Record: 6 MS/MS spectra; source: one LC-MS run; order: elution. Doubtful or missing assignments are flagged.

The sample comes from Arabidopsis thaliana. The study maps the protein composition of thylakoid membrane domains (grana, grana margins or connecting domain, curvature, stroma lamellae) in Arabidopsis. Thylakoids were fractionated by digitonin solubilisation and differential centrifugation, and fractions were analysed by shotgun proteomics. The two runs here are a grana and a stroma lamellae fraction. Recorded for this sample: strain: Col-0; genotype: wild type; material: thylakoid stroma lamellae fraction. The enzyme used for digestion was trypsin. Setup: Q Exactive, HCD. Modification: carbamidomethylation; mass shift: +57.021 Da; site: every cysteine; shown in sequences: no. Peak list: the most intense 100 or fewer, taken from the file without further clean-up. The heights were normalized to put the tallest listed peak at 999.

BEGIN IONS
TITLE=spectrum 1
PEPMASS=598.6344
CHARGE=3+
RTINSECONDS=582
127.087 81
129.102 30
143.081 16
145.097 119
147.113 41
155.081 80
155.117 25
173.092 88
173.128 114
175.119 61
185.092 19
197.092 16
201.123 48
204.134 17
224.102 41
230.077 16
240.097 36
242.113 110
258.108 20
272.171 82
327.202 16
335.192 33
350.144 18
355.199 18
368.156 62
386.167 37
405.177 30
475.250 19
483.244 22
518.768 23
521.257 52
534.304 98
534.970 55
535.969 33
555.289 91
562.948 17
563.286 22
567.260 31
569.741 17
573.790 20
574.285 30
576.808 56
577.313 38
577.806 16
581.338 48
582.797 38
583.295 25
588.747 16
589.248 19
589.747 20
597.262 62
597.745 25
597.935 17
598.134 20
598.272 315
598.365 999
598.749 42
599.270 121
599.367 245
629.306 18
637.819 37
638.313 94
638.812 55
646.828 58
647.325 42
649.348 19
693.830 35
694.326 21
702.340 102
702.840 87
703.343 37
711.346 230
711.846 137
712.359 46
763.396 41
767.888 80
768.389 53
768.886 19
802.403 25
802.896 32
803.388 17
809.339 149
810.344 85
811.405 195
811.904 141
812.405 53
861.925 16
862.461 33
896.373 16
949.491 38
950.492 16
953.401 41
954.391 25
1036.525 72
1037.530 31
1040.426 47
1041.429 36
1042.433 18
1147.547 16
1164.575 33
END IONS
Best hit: ATSIEQQSSVNKGESTK
ID confidence: confident
Other possibilities: -
Mass error: +0.6 ppm
Backbone bonds with an ion: 14 of 16
Protein's organism: Arabidopsis thaliana
Order not shown by the fragments: G13-E14, S15-T16
Annotated peaks: 147.113 (y1), 335.192 (y3), 521.257 (y5), 649.348 (y6), 763.396 (y7), 862.461 (y8), 949.491 (y9), 475.250 (y9²⁺), 1036.525 (y10), 518.768 (y10²⁺), 1164.575 (y11), 582.797 (y11²⁺), 646.828 (y12²⁺), 711.346 (y13²⁺), 767.888 (y14²⁺), 811.405 (y15²⁺), 861.925 (y16²⁺), 173.092 (b2), 129.102 (y1-H2O), 1147.547 (y11-NH3), 573.790 (y11-H2O²⁺), 574.285 (y11-NH3²⁺), 637.819 (y12-H2O²⁺), 638.313 (y12-NH3²⁺), 702.340 (y13-H2O²⁺), 802.403 (y15-H2O²⁺), 802.896 (y15-NH3²⁺), 155.081 (b2-H2O), 242.113 (b3-H2O), 355.199 (b4-H2O), 145.097 (a2), 173.128 (internal SI-CO), 201.123 (internal SI), 240.097 (internal EQ-H2O), 258.108 (internal EQ), 368.156 (internal EQQ-H2O), 386.167 (internal EQQ), 583.295 (y11²⁺ 13C), 638.812 (y12-NH3²⁺ 13C), 647.325 (y12²⁺ 13C), 702.840 (y13-H2O²⁺ 13C), 703.343 (y13-H2O²⁺ 13C2), 711.846 (y13²⁺ 13C), 768.389 (y14²⁺ 13C), 768.886 (y14²⁺ 13C2), 811.904 (y15²⁺ 13C), 812.405 (y15²⁺ 13C2), 950.492 (y9 13C), 1037.530 (y10 13C)

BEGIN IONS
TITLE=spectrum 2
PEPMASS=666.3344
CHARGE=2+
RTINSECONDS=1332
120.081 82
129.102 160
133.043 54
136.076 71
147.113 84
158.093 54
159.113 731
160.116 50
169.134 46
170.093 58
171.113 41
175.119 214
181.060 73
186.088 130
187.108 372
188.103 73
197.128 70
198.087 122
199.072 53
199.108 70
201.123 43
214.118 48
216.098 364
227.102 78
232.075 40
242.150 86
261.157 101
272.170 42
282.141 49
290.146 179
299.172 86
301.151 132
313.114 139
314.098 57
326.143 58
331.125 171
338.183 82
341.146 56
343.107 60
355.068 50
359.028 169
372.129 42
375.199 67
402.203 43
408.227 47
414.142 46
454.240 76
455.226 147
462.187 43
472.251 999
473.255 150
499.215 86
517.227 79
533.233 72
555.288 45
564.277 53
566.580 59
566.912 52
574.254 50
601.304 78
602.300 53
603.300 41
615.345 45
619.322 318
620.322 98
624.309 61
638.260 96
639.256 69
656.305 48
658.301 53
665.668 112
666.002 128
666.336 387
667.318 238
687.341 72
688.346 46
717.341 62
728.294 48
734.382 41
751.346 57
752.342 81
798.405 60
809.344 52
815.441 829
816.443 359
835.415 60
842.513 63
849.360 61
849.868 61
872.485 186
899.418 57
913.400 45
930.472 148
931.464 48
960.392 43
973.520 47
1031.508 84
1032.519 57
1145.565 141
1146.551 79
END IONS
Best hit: SVNTDPVFPNNK
ID confidence: confident
Other possibilities: -
Mass error: +1.9 ppm
Backbone bonds with an ion: 9 of 11
Order not shown by the fragments: S1-V2, P6-V7
Annotated peaks: 147.113 (y1), 261.157 (y2), 375.199 (y3), 472.251 (y4), 619.322 (y5), 815.441 (y7), 408.227 (y7²⁺), 930.472 (y8), 1031.508 (y9), 1145.565 (y10), 187.108 (b2), 301.151 (b3), 402.203 (b4), 517.227 (b5), 129.102 (y1-H2O), 454.240 (y4-H2O), 455.226 (y4-NH3), 798.405 (y7-NH3), 564.277 (y10-H2O²⁺), 499.215 (b5-H2O), 159.113 (a2), 666.336 (parent²⁺), 169.134 (internal PV-CO), 188.103 (internal NT-CO), 197.128 (internal PV), 198.087 (internal NT-H2O), 214.118 (internal VN), 216.098 (internal NT), 313.114 (internal NTD-H2O), 331.125 (internal NTD), 120.081 (imm(F)), 160.116 (a2 13C), 473.255 (y4 13C), 620.322 (y5 13C), 816.443 (y7 13C), 1032.519 (y9 13C)

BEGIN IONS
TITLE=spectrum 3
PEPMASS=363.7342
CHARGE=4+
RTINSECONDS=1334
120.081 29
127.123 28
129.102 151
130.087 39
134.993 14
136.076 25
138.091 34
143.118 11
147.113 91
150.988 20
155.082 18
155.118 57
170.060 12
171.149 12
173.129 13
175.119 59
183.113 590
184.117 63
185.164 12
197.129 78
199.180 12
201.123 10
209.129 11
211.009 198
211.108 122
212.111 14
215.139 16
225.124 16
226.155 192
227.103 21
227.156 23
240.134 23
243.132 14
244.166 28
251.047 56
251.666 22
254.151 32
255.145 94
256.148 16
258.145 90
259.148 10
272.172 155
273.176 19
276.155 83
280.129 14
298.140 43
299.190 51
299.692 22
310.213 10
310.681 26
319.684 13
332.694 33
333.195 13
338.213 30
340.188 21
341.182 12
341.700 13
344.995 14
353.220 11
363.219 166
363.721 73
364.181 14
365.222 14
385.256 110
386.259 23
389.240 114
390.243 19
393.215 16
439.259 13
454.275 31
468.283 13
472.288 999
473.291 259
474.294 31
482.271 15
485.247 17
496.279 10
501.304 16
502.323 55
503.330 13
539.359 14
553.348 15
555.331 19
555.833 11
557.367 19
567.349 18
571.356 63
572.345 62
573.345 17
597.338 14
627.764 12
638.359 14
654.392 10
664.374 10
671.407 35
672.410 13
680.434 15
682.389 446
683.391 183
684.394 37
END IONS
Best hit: VIKPELVVAEKPK isolated at M+2
ID confidence: fairly confident
Other possibilities: -
Backbone bonds with an ion: 8 of 12
Order not shown by the fragments: V1-K3, P4-E5, E10-K11
Annotated peaks: 147.113 (y1), 244.166 (y2), 501.304 (y4), 572.345 (y5), 671.407 (y6), 555.331 (y10²⁺), 567.349 (b5), 680.434 (b6), 129.102 (y1-H2O), 130.087 (y1-NH3), 226.155 (y2-H2O), 185.164 (a2), 539.359 (a5), 227.156 (y2-H2O 13C), 555.833 (y10²⁺ 13C), 573.345 (y5 13C), 672.410 (y6 13C)

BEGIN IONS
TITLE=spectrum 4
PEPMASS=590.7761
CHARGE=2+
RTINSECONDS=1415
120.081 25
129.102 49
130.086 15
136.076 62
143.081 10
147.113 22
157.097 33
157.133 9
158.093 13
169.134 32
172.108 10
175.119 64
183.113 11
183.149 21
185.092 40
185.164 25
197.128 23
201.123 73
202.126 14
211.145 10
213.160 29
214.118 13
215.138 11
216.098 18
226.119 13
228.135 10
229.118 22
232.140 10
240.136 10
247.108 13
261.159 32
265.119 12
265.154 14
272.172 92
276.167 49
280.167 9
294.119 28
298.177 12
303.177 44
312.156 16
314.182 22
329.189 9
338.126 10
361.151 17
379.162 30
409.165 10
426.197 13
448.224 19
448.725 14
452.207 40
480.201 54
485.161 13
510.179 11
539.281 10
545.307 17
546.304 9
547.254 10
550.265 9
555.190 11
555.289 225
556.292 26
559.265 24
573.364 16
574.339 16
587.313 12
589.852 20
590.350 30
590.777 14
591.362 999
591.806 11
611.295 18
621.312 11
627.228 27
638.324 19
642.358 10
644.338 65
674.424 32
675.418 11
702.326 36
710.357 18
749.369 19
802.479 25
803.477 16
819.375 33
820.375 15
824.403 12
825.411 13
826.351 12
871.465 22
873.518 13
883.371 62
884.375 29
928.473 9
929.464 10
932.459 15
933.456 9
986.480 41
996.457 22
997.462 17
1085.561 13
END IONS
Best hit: SPLGNFM(ox)DQR
ID confidence: confident
Other possibilities: -
Mass error: +2.9 ppm
Backbone bonds with an ion: 6 of 9
Order not shown by the fragments: N5-D8
Annotated peaks: 175.119 (y1), 303.177 (y2), 826.351 (y6), 883.371 (y7), 996.457 (y8), 547.254 (y9²⁺), 185.092 (b2), 298.177 (b3), 158.093 (y1-NH3), 819.375 (y7-CH4SO), 932.459 (y8-CH4SO), 280.167 (b3-H2O), 157.097 (a2), 590.777 (parent²⁺), 120.081 (imm(F)), 820.375 (y7-CH4SO 13C), 884.375 (y7 13C), 933.456 (y8-CH4SO 13C), 997.462 (y8 13C)

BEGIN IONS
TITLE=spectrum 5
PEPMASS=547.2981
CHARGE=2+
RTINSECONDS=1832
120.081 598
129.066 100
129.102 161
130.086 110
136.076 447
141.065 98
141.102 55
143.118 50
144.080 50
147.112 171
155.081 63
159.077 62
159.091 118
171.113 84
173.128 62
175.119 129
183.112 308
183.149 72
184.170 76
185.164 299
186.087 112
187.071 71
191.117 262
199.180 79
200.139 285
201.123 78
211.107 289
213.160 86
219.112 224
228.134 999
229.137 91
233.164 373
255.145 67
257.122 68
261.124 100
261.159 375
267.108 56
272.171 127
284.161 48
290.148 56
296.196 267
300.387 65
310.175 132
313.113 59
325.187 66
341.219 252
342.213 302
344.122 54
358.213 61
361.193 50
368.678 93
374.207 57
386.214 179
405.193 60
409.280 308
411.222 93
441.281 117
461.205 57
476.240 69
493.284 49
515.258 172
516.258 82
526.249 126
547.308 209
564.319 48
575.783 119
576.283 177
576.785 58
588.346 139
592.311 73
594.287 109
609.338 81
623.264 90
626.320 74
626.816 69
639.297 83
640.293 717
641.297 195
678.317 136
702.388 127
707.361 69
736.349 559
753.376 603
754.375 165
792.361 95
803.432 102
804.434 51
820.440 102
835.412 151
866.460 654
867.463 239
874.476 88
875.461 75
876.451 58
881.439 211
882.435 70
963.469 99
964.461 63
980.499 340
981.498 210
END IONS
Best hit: LNLINS(fo)TYK
ID confidence: fairly confident
Other possibilities: -
Mass error: +0.1 ppm
Backbone bonds with an ion: 8 of 8
Protein's organism: Arabidopsis thaliana
Order not shown by the fragments: none
Annotated peaks: 147.112 (y1), 310.175 (y2), 411.222 (y3), 526.249 (y4), 640.293 (y5), 753.376 (y6), 866.460 (y7), 980.499 (y8), 228.134 (b2), 341.219 (b3), 129.102 (y1-H2O), 130.086 (y1-NH3), 623.264 (y5-NH3), 736.349 (y6-NH3), 368.678 (y6-NH3²⁺), 963.469 (y8-NH3), 211.107 (b2-NH3), 200.139 (a2), 136.076 (imm(Y)), 229.137 (b2 13C), 641.297 (y5 13C), 754.375 (y6 13C), 867.463 (y7 13C), 981.498 (y8 13C)

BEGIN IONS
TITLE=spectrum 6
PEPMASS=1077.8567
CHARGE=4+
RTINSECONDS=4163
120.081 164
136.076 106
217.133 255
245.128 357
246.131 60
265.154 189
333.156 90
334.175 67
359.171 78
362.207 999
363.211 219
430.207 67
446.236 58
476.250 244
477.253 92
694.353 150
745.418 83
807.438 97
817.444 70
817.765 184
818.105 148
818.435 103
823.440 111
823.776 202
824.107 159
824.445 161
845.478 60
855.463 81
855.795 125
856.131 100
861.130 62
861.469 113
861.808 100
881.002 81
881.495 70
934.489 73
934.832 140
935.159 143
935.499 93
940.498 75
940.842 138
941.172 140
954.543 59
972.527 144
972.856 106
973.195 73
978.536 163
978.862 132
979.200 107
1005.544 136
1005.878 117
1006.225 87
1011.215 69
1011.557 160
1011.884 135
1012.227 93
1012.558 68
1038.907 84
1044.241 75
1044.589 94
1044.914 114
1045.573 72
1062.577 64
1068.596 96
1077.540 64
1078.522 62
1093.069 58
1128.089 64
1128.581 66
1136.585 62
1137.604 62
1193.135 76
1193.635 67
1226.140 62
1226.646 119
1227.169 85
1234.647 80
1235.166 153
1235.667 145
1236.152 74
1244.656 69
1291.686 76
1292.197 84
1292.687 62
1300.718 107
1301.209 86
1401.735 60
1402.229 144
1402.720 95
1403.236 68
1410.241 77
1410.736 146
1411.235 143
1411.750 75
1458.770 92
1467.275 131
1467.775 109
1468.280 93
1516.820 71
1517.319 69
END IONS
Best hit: QPEAEGKIRGTLLLSLAFM(ox)EALTIYGLVVALALLFANPFV isolated at M+3
ID confidence: leaning
Other possibilities: QP(ox)EAEGKIRGTLLLSLAFMEALTIYGLVVALALLFANPFV isolated at M+3, doubtful
Protein's organism: Arabidopsis thaliana
Annotated peaks (best match): 265.154 (y2), 362.207 (y3), 476.250 (y4), 694.353 (y6), 807.438 (y7), 1136.585 (b21²⁺), 1193.135 (b22²⁺), 1410.241 (b26²⁺), 940.498 (b26³⁺), 1011.215 (b28³⁺), 1044.241 (b29³⁺), 745.418 (b14-NH3²⁺), 845.478 (b16-NH3²⁺), 881.002 (b17-NH3²⁺), 954.543 (b18-NH3²⁺), 1128.089 (b21-NH3²⁺), 1234.647 (b23-H2O²⁺), 1235.166 (b23-NH3²⁺), 1401.735 (b26-NH3²⁺), 333.156 (internal FAN), 334.175 (internal IYG), 359.171 (internal NPF), 430.207 (internal FANP), 446.236 (internal LFAN), 120.081 (imm(F)), 136.076 (imm(Y)), 363.211 (y3 13C), 477.253 (y4 13C), 1011.557 (b28³⁺ 13C), 1011.884 (b28³⁺ 13C2), 1193.635 (b22²⁺ 13C), 1235.667 (b23-NH3²⁺ 13C), 1402.229 (b26-NH3²⁺ 13C), 1402.720 (b26-NH3²⁺ 13C2), 1410.736 (b26²⁺ 13C), 1411.235 (b26²⁺ 13C2)